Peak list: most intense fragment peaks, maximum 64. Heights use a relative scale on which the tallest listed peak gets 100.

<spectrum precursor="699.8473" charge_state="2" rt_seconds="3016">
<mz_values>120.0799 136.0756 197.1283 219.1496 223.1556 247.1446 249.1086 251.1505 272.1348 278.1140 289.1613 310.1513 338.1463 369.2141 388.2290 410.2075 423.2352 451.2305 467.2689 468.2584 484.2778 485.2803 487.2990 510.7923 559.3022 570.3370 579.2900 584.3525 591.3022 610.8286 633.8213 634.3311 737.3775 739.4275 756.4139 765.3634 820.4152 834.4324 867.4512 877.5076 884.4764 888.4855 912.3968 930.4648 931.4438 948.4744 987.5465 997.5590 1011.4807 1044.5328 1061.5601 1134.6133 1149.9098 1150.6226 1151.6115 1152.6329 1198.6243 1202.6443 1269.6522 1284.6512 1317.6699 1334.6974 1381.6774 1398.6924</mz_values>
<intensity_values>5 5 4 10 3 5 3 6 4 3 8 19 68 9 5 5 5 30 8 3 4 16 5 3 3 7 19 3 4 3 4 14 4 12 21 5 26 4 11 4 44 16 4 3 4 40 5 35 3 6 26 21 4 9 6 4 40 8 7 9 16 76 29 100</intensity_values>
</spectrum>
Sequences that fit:
* [+42.0106]-SAHLQWM[+15.9949]VVRN	99%
PTMs: acetylation on the N-terminus and oxidation on M7 | Calculated mass: 1397.6874 Da | Error: -5.3 ppm | Explained intensity: 65% | Cleavages seen: 10 of 10 | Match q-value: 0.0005 | Source protein: Large ribosomal subunit protein eL28 (RPL28, P46779) | Taxon: Homo sapiens | Order not shown by the fragments: none
Annotated peaks: 272.1348: y_2-NH3+, 289.1613: y_2+, 310.1513: a_3+, 338.1463: b_3+, 388.2290: y_3+, 423.2352: a_4+, 451.2305: b_4+, 487.2990: y_4+, 570.3370: y_5-CH4SO+, 579.2900: b_5+, 591.3022: y_9-NH3++, 633.8213: b_10++, 634.3311: y_5+, 737.3775: a_6+, 756.4139: y_6-CH4SO+, 765.3634: b_6+, 820.4152: y_6+, 884.4764: y_7-CH4SO+, 912.3968: b_7+, 931.4438: y_7-NH3+, 948.4744: y_7+, 997.5590: y_8-CH4SO+, 1011.4807: b_8+, 1044.5328: y_8-NH3+, 1061.5601: y_8+, 1134.6133: y_9-CH4SO+, 1198.6243: y_9+, 1202.6443: b_10-CH4SO+, 1269.6522: y_10+, 1398.6924: p+

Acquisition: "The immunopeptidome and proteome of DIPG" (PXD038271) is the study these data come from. The sample was obtained from Homo sapiens. Conditions of this sample: strain: SU-DIPG35; material: cultured cells; health: diffuse intrinsic pontine glioma; medium: tumor stem medium; extract: HLA-A2 peptide pull-down (BB7.2); method: Q Exactive Plus, nanoLC-MS/MS DDA. There was no protease digestion in this experiment.